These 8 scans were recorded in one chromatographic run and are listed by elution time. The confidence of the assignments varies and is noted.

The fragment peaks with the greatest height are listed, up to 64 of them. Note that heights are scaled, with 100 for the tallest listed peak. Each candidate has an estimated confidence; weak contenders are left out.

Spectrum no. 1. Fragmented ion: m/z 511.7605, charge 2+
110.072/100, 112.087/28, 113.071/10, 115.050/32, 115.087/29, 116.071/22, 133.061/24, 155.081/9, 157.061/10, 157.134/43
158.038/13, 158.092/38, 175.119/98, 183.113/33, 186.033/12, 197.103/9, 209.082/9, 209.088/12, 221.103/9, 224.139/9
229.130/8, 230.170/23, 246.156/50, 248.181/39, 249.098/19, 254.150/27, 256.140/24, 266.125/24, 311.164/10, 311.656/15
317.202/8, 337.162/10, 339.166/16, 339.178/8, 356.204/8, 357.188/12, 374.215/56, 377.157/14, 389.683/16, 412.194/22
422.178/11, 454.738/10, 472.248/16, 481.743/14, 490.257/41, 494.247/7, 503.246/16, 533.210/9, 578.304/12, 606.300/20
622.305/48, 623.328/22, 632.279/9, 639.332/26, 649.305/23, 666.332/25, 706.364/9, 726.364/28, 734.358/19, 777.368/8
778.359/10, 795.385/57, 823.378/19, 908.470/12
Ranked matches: unidentified

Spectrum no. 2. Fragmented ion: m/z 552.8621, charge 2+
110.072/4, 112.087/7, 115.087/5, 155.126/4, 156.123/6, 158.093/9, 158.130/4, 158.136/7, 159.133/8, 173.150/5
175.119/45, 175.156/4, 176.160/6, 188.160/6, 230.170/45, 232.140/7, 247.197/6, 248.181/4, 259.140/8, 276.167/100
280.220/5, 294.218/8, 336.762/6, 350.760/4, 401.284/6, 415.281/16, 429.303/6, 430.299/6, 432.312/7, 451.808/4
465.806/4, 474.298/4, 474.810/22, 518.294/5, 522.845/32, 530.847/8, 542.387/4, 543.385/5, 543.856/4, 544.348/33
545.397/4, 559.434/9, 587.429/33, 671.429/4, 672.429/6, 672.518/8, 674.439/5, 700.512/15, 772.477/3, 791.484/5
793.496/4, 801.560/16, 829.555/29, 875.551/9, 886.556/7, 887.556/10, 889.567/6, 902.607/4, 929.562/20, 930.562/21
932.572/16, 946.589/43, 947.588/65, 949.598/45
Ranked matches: none found

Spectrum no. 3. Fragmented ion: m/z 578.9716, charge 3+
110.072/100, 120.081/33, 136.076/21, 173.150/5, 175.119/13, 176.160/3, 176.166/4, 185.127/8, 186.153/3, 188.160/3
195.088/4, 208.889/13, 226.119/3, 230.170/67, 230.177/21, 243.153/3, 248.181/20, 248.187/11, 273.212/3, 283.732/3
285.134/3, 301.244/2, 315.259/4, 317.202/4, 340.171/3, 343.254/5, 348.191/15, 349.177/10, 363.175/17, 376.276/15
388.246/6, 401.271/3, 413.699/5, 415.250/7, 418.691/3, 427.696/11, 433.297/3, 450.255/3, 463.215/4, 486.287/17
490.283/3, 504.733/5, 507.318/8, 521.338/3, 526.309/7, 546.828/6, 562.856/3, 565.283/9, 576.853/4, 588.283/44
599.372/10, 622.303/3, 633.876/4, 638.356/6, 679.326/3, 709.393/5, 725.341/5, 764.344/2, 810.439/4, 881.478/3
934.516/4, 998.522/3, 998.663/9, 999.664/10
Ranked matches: {"[+229.1629]-NAALYTGSSDHTIR": 0.40, "another sequence or form": 0.60}
Fragment ions: 110.072 is imm. H | 136.076 is imm. Y | 175.119 is y1 | 230.170 is cleaved tag | 348.191 is int(ALY) | 415.250 is b2 | 486.287 is b3 | 526.309 is y4 | 599.372 is b4

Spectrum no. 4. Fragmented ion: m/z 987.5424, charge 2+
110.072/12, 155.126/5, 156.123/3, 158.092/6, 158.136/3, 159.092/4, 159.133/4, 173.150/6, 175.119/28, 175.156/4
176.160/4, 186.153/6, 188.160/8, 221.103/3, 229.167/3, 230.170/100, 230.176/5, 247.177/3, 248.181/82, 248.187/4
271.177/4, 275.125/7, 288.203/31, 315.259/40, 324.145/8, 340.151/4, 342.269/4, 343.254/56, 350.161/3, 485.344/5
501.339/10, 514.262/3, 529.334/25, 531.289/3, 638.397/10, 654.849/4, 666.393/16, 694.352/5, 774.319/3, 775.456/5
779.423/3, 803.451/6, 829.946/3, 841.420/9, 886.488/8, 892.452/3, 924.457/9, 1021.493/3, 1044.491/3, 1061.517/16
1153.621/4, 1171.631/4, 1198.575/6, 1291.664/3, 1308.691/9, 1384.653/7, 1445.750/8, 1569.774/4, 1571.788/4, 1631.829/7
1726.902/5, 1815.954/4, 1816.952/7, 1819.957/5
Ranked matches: not identified

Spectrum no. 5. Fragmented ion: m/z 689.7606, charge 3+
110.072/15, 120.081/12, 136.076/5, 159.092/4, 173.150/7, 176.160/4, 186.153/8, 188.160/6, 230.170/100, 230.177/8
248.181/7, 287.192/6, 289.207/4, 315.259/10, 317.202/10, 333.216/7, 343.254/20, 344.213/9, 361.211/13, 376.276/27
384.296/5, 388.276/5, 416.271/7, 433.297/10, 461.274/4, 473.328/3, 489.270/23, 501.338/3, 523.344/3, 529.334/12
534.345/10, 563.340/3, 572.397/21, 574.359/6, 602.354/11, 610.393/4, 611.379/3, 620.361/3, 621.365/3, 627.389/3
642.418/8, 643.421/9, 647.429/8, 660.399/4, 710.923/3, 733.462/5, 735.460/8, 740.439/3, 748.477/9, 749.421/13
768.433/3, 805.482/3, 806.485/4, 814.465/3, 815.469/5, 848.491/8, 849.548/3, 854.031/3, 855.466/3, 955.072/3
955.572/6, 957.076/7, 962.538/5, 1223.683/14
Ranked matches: {"[+229.1629]-GGMQIFVK[+229.1629]TLTGK[+229.1629]": 0.95}
Mods: a TMT 6/10/11-plex tag on the N-terminus, a TMT 6/10/11-plex tag on K8 and a TMT 6/10/11-plex tag on K13 | Calculated mass: 2066.2531 Da | Precursor mass error: +3.3 ppm | Order taken from the database: M3-V7
Fragment ions: 120.081 is imm. F | 230.170 is cleaved tag | 287.192 is b1 | 344.213 is b2 | 376.276 is y1 | 416.271 is y2-NH3 | 433.297 is y2 | 534.345 is y3 | 572.397 is int(K[+229.1629]TL) | 647.429 is y4 | 660.399 is b8(2+) | 710.923 is b9(2+) | 748.477 is y5 | 962.538 is b7

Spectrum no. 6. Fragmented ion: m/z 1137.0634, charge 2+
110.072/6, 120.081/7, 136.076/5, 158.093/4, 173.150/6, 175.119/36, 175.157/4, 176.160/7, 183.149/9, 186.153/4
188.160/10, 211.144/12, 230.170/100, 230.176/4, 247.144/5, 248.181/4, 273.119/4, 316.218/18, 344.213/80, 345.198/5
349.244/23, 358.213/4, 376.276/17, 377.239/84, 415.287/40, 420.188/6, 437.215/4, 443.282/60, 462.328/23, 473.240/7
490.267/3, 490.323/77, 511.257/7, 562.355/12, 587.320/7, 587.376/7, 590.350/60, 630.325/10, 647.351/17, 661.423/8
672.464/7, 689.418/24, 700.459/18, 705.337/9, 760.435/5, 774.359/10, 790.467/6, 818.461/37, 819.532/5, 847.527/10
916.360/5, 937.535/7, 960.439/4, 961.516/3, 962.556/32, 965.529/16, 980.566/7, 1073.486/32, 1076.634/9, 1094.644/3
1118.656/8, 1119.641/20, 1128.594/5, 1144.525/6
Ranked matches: unknown

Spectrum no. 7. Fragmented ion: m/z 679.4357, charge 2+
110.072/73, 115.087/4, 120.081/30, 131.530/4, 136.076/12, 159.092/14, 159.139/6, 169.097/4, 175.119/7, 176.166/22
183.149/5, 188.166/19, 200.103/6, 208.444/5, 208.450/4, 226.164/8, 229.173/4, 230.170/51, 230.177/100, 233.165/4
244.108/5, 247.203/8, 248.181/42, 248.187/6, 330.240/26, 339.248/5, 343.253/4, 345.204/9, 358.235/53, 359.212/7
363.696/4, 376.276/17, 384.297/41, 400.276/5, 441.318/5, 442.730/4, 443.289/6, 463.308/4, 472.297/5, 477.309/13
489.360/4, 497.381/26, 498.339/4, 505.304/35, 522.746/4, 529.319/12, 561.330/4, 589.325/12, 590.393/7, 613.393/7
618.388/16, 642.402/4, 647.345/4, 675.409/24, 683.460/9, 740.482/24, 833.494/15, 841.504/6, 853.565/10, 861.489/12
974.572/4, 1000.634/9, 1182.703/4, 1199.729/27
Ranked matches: no peptide assigned

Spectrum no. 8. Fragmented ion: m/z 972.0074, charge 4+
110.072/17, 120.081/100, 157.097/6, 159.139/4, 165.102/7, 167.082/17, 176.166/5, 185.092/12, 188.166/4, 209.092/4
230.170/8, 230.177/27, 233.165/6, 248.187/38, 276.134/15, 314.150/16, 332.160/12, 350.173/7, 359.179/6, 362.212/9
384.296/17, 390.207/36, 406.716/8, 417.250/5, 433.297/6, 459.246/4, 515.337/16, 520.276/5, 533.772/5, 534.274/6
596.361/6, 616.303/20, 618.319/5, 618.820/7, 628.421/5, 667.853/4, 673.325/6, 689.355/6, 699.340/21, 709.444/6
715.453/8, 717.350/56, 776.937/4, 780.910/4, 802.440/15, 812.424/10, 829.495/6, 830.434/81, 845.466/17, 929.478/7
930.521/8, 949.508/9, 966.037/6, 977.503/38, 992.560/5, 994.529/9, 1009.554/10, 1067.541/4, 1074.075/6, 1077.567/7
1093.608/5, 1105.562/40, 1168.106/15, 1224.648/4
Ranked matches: unidentified

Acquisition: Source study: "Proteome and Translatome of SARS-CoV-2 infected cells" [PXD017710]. The sample is from Homo sapiens. Sample details: run type: fraction series; material: cells; fraction: 8. Proteins were digested with trypsin. Setup: Q Exactive HF, HCD.